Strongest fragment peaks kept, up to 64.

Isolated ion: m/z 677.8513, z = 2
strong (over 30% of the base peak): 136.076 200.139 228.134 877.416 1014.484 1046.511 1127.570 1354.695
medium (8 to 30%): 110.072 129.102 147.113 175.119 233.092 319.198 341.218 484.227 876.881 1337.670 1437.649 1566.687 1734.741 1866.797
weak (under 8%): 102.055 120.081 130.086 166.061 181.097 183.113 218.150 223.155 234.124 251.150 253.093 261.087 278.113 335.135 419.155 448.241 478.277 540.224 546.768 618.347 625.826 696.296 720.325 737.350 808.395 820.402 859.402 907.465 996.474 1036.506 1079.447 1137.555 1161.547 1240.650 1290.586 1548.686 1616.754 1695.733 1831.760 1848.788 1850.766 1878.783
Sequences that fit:
  NIIHGSDAVETAK - 0.99
Calculated monoisotopic mass: 1353.6888 Da
Mass error: -0.6 ppm
Intensity explained: 55%
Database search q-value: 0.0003
From protein: Nucleoside diphosphate kinase (NEMVEDRAFT_v1g169568, A7SE68)
Position in protein: 115-127
Measured neutral mass: 1353.688 Da
Residues whose order the peaks leave open: S6-D7
Peak labels:
- 102.055: imm(E)
- 110.072: imm(H)
- 129.102: y1-18
- 130.086: y1-17
- 147.113: y1
- 200.139: a2
- 218.150: y2
- 223.155: internal IH-28
- 228.134: b2
- 251.150: internal IH
- 319.198: y3
- 341.218: b3
- 448.241: y4
- 478.277: b4
- 618.347: y6
- 720.325: b7-17
- 808.395: b8
- 820.402: y8
- 907.465: b9
- 996.474: y10-18
- 1014.484: y10
- 1036.506: b10
- 1127.570: y11
- 1137.555: b11
- 1240.650: y12
- 1354.695: precursor

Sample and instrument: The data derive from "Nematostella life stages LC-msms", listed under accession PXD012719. The sample was taken from Nematostella vectensis. The digest was prepared with trypsin. The mass spectrometer was Q Exactive. Multiply charged fragments may be listed at their singly charged m/z, since the data were charge-deconvoluted.